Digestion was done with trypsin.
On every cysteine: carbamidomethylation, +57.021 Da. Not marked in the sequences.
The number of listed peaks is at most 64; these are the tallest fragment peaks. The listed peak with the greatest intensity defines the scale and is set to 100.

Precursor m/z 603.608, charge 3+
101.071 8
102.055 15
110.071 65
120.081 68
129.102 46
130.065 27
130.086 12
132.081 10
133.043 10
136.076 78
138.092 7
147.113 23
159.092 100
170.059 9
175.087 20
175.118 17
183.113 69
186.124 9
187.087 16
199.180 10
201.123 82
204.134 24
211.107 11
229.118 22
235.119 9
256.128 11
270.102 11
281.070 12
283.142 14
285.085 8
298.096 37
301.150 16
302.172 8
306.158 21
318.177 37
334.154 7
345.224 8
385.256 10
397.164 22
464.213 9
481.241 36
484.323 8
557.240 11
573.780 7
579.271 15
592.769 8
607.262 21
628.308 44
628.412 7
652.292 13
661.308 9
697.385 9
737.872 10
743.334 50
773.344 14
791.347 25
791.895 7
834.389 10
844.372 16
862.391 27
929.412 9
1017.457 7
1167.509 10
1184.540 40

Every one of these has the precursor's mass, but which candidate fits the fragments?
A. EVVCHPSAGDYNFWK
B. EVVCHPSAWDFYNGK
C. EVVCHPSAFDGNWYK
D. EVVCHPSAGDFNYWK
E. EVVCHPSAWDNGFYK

B: EVVCHPSAWDFYNGK. b and y ions with a match: 6 for A, 11 for B, 6 for C, 6 for D and 8 for E.

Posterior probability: 0.99
Ion assignments:
147.11  y1
204.13  y2
318.18  y3
481.24  y4
628.31  y5
743.33  y6
929.41  y7
1184.54  y10
592.77  y10^2
661.31  y11^2
229.12  b2
129.10  y1-H2O
130.09  y1-NH3
186.12  y2-H2O
301.15  y3-NH3
464.21  y4-NH3
1167.51  y10-NH3
652.29  y11-H2O^2
211.11  b2-H2O
607.26  b5-H2O
791.35  b7-H2O
862.39  b8-H2O
102.06  a1
201.12  a2
235.12  internal HP
256.13  internal PSA
270.10  internal CH-CO
298.10  internal CH
397.16  internal VCH
110.07  imm(H)
120.08  imm(F)
133.04  imm(C(cam))
136.08  imm(Y)
159.09  imm(W)